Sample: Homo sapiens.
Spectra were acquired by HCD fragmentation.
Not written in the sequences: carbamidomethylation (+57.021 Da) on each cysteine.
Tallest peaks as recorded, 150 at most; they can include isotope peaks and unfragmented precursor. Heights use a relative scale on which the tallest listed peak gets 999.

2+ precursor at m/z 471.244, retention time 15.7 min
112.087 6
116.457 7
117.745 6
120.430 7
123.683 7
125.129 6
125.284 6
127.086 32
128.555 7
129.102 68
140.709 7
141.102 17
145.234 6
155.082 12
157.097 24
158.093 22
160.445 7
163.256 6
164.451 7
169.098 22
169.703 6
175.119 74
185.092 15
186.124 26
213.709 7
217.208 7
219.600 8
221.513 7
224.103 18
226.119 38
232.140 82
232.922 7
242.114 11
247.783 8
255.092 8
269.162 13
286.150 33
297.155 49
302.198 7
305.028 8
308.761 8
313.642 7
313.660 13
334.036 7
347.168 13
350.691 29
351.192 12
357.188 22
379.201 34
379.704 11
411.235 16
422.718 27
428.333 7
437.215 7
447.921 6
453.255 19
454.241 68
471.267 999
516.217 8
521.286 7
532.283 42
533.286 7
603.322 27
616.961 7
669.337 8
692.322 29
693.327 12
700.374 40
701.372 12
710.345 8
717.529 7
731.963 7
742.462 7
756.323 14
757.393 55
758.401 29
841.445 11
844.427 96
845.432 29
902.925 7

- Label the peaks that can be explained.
  175.119,y1 +R
232.140,y2 +G
347.168,y3 +D
532.283,y5 +GK
603.322,y6 +A
700.374,y7 +P
350.691,y7 2+
757.393,y8 +G
379.201,y8 2+
844.427,y9 +S
422.718,y9 2+
185.092,b2 +PS
242.114,b3 +G
710.345,b8
158.093,y1-NH3
224.103,b3-H2O
157.097,a2
127.086,internal-GP-CO
141.102,internal-PA-CO
155.082,internal-GP
169.098,internal-PA
186.124,internal-GK
226.119,internal-GPA
112.087,R-NH3 immonium
351.192,y7 2+ isotope
379.704,y8 2+ isotope
533.286,y5 isotope
701.372,y7 isotope
758.401,y8 isotope
845.432,y9 isotope

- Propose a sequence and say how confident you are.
  PSGPAGKDGR
Match confidence: firm, 99%
Other possibilities: -